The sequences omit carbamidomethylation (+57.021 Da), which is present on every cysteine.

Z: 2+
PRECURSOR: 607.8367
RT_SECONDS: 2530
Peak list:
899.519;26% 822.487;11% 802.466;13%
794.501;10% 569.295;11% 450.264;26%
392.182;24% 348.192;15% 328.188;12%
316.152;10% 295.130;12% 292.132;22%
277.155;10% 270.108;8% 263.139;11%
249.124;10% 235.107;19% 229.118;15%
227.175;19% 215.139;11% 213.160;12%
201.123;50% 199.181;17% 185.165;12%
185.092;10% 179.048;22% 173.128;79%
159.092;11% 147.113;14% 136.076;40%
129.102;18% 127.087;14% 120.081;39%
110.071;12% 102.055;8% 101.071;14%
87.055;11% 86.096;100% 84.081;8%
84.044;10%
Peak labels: 147.113 = y1 +K, 802.466 = y8, 899.519 = y9 +P, 450.264 = y9++, 201.123 = b2 +SL, 316.152 = b3 +D, 129.102 = y1-H2O, 173.128 = a2, 185.165 = internal IV-CO, 213.160 = internal IV, 229.118 = internal LD, 270.108 = internal DPG, 569.295 = internal PGDSIV, 84.081 = imm. K-NH3, 86.096 = imm. L/I
Peptide: SLDPGDSIVIAK (0.60)

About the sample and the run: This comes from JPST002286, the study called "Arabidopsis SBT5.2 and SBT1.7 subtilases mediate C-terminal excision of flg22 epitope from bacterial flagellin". The sample: organism: Arabidopsis thaliana; strain: Columbia; material: leaf apoplastic fluid; genotype: wild type; extract: Lys-C/trypsin digest. The protease used was trypsin. These are HCD spectra acquired on Q Exactive.